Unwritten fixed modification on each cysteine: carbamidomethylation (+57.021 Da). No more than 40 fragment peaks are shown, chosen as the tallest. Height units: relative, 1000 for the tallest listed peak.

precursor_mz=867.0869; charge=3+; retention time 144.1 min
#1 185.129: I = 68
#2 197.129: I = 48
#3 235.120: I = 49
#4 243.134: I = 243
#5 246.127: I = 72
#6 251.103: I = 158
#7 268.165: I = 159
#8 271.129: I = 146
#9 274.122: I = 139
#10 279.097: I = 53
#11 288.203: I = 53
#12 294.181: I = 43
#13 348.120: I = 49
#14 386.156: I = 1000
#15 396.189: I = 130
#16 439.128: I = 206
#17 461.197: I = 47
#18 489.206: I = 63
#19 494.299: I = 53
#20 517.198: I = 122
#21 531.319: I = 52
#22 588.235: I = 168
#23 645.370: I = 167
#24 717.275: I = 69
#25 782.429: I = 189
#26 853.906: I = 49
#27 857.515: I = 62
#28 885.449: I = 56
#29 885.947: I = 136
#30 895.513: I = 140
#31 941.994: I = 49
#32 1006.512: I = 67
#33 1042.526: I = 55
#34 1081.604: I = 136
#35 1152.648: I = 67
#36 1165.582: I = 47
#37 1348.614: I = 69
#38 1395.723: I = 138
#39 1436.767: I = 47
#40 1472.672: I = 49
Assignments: y(4) = 531.32 | y(5) = 645.37 | y(6) = 782.43 | y(7) = 895.51 | y(9) = 1081.60 | y(10) = 1152.65 | y(12) = 1395.72 | y(15)²⁺ = 885.45 | y(16)²⁺ = 941.99 | y(17)²⁺ = 1006.51 | b(2) = 271.13 | b(3) = 386.16 | b(4) = 517.20 | b(5) = 588.24 | b(6) = 717.28 | a(2) = 243.13 | int. CL-CO = 246.13 | int. CL = 274.12
Proposed sequence: [Acetyl]-VEDMAELTCLNEASVLHNLKDR
ID confidence: high, 90%
Precursor error: -1.1 ppm | Matched intensity: 64% | Backbone bonds with an ion: 13 of 21 | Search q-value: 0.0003 | Measured neutral mass: 2598.239 Da | Residues the ladder does not order: V1-E2, T8-L10, N11-E12, S14-V15, L19-R22

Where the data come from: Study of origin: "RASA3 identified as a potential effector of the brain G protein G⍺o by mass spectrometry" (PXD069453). Organism of origin: Mus musculus. The proteins underwent trypsin digestion. Instrument for these spectra: Q Exactive Plus.